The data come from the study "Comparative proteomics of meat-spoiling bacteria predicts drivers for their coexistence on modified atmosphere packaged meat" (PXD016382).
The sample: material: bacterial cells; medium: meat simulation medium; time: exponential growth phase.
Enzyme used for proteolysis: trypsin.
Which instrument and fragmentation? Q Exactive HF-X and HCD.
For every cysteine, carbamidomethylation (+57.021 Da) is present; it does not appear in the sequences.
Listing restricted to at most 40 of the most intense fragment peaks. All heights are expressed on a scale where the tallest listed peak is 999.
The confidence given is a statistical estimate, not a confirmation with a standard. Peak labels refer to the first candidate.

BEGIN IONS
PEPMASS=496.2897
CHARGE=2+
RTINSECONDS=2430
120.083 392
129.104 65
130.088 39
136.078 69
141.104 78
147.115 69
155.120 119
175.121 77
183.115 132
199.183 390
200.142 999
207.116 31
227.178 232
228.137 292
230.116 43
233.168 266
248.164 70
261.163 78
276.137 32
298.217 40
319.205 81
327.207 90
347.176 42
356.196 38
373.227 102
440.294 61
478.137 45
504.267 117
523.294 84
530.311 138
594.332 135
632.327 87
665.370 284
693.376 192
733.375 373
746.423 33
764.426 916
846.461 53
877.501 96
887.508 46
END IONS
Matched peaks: 147.115 y1, 248.164 y2, 319.205 y3, 523.294 y5, 594.332 y6, 665.370 y7, 228.137 b2, 327.207 b3, 129.104 y1-H2O, 130.088 y1-NH3, 746.423 y8-H2O, 200.142 a2, 276.137 AGF internal, 347.176 AAGF internal, 120.083 Imm-F
Plausible peptides:
1. NIVAAGFATK, 0.99
PTMs: none
Calculated monoisotopic mass: 990.5498 Da
Share of listed intensity explained: 41%
Organism: Carnobacterium maltaromaticum
Measured neutral mass: 990.565 Da
Another precursor seems to contribute: FLTQMPTR (2+), giving 175.121 y1, 261.163 b2, 373.227 y3, 504.267 y4, 632.327 y5, 733.375 y6, 846.461 y7